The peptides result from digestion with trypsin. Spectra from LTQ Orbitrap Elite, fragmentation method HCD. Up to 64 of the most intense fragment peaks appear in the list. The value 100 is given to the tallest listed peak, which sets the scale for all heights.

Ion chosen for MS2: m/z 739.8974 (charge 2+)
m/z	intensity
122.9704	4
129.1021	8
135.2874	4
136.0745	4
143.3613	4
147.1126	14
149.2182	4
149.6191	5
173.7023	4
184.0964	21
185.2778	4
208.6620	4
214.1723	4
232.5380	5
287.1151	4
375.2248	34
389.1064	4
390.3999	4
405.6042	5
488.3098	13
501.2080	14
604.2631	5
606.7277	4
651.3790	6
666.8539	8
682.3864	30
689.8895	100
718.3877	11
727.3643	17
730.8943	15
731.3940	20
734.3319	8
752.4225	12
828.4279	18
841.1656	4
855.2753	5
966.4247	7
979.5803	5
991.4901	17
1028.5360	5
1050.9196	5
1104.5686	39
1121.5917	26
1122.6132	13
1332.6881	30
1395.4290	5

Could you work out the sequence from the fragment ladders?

With a charge of 2+, the precursor at m/z 739.8974 amounts to 1477.780 Da as a neutral molecule.

From a start of water plus a proton (19.018), the y ions read from the C-terminal end:
y1 147.1126: +128.0948 = K
y ion 375.2248: +228.1122 = a gap (could be D + L/I, or E + V, or M + P, in either order)
y ion 488.3098: +113.0850 = L/I
y ion 651.3790: +163.0692 = Y
y ion 752.4225: +101.0435 = T
MH+ - last y ion: 726.37 = a gap, left open

In the b series, reading runs from the N-terminus and begins at a proton (1.007):
b ion 501.2080: +500.2007 = a gap, left open
b ion 727.3643: +226.1563 = a mass that would fit L/I + L/I
b ion 828.4279: +101.0636 = T
b ion 991.4901: +163.0622 = Y
b ion 1104.5686: +113.0785 = L/I
b ion 1332.6881: +228.1195 = a gap (could be D + L/I, or E + V, in either order)
Gap from the last b ion to MH+ - H2O: 128.09 = K

These singly charged ions give only part of the sequence: (500.2007 Da)(226.1563 Da)TYL(228.1195 Da)K. L stands for leucine or isoleucine, which have the same mass.

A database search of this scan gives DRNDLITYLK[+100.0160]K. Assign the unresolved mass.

Gap 500.2007 -> DRND (500.198)
Gap 226.1563 -> LI (226.168)
Gap 228.1195 -> K[+100.0160] (228.111)
Its calculated mass is 1477.778 Da, and the precursor gives 1477.780.

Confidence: very strong
Labelled peaks:
129.1021	y1-H2O
136.0745	imm. Y
147.1126	y1
375.2248	y2
488.3098	y3
501.2080	b4
651.3790	y4
666.8539	b10²⁺
682.3864	y10²⁺
727.3643	b6
730.8943	parent-H2O²⁺
731.3940	parent-NH3²⁺
752.4225	y5
828.4279	b7
991.4901	b8
1104.5686	b9
1332.6881	b10